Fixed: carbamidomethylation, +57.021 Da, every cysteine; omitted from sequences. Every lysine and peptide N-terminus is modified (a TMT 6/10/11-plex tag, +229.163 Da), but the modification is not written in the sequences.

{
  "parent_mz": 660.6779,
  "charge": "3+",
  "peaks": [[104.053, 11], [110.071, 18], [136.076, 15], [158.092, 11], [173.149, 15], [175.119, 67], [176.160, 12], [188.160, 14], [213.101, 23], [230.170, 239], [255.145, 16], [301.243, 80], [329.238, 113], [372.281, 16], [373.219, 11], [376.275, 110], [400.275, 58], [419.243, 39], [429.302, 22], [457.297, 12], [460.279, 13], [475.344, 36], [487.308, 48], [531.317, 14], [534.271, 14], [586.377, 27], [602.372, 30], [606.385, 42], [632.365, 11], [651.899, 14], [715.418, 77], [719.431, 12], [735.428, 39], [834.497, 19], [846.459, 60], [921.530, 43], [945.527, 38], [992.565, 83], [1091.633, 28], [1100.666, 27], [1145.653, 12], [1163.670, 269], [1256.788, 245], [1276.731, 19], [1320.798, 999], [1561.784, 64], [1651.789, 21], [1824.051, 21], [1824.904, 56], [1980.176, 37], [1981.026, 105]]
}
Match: VMATTGGTNLRDDIMR (prob. 0.90)
Elemental formula: C78[13C]4H143N24[15N]O27S2 | Precursor mass error: -0.6 ppm | Bond coverage: 7 of 15 | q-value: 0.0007 | Protein match: Probable ATP-dependent RNA helicase DDX6 (DDX6, P26196) | Protein positions: 196-211
Peak labels:
230.170 intact tag
329.238 b1
301.243 a1
175.119 y1
1561.784 b13
419.243 y3
1651.789 y15
534.271 y4
531.317 b3
460.279 b2
104.053 imm M
158.092 y1-NH3
632.365 b4

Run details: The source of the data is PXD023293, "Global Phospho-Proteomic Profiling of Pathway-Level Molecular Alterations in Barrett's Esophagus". The sample was prepared from Homo sapiens. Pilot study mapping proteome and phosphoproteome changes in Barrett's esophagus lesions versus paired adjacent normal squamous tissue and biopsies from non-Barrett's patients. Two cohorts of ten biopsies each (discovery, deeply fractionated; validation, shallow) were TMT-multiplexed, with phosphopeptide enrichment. Sample details: material: esophageal biopsy; multiplexed: Barrett's esophagus, paired adjacent normal and non-Barrett's control biopsies. The digesting enzyme was trypsin. These spectra were measured on Q Exactive HF-X. Fragments with a clear isotope pattern were recalculated as singly charged ions.